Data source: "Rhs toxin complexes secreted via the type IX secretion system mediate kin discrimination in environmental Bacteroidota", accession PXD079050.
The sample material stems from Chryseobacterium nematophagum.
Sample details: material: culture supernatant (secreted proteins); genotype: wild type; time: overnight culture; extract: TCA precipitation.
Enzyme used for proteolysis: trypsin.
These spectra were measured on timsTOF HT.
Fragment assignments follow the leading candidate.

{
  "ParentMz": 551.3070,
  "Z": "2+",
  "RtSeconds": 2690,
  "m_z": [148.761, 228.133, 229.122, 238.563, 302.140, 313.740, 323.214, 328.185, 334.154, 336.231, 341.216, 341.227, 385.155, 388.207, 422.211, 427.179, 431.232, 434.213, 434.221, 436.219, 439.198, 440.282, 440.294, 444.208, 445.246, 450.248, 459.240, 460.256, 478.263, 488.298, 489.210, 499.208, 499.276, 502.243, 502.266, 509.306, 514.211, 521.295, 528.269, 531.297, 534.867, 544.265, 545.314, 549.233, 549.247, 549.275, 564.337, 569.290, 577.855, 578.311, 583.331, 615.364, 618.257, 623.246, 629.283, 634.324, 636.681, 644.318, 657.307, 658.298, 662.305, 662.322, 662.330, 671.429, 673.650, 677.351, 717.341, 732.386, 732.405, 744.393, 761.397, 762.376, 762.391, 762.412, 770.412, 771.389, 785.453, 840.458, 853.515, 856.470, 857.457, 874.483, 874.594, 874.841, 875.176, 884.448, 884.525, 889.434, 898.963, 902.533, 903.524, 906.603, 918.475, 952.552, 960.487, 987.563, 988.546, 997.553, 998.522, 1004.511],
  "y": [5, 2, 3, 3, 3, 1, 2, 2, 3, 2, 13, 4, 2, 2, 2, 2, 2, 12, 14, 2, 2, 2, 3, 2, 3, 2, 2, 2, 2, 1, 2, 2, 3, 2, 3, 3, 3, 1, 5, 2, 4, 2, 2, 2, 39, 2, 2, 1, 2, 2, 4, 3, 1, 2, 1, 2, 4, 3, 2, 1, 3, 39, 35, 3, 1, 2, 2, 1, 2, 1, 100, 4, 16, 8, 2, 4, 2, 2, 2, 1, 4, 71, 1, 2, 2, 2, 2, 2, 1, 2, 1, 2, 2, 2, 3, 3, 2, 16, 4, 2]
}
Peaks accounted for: 434.221 is y(4); 549.247 is y(5) +D; 662.330 is y(6) +L; 761.397 is y(7) +V; 874.483 is y(8) +I; 987.563 is y(9) +I; 228.133 is b(2) +NI; 341.216 is b(3) +I; 440.282 is b(4) +V; 644.318 is y(6)-H2O; 856.470 is y(8)-H2O; 857.457 is y(8)-NH3; 323.214 is b(3)-H2O; 328.185 is int. VLD
Best candidate: NIIVLDMAGR - 0.99
Modified residues: none
Precursor mass error: -1.6 ppm
Cleavages seen: 6 of 9
Source protein: T9SS C-terminal target domain-containing protein (D1632_11970, A0A3M7L6I6)
Location: 390-399
Measured neutral mass: 1100.599 Da
Order taken from the database: M7-R10